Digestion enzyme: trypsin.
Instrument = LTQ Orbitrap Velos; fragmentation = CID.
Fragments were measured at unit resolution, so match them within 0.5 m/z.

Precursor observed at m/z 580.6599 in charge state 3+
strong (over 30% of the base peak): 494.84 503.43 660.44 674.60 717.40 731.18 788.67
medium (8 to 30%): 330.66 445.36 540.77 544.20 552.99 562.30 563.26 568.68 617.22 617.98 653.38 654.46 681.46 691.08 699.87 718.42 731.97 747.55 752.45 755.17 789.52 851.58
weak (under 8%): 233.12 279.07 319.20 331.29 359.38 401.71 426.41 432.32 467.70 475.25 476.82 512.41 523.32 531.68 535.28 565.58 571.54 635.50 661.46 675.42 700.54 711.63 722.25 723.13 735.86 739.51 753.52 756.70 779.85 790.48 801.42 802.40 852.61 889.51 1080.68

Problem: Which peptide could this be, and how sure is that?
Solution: LDIPTIVVTAGPMLSGR [99%]

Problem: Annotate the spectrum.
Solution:
y(3)	319.20
y(6)^2	330.66
y(7)^2	359.38
b(8)^2	426.41
y(4)	432.32
y(9)^2	445.36
b(9)^2	476.82
y(10)^2	494.84
b(10)-18^2	503.43
b(11)^2	540.77
y(11)^2	544.20
y(5)	563.26
b(6)-18	635.50
b(6)	653.38
y(6)	660.44
y(6) iso1	661.46
y(14)-18^2	691.08
y(14)^2	699.87
b(14)^2	711.63
y(7)	717.40
y(7) iso1	718.42
y(15)-18^2	747.55
b(7)	752.45
b(7) iso1	753.52
b(15)^2	755.17
y(15)^2	756.70
y(8)	788.67
y(8) iso1	789.52
b(8)	851.58
b(8) iso1	852.61
y(9)	889.51
b(11)	1080.68

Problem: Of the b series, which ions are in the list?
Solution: b6, b7, b8, b9, b11, b14 and b15.